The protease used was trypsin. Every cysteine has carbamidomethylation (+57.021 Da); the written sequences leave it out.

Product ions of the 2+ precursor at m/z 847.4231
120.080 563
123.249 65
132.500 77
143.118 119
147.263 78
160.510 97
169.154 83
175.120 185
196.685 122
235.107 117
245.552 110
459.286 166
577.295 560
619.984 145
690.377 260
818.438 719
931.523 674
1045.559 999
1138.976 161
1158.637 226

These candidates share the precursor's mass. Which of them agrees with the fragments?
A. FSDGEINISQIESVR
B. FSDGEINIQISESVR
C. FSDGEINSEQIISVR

(B)
Matched b and y fragment ions: 6 for A, 8 for B and 5 for C.

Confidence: very strong, 99%
Ions assigned:
1045.559 y9+
818.438 y7+
931.523 y8+
120.080 F immonium
577.295 y5+
690.377 y6+
1158.637 y10+
175.120 y1+
235.107 b2+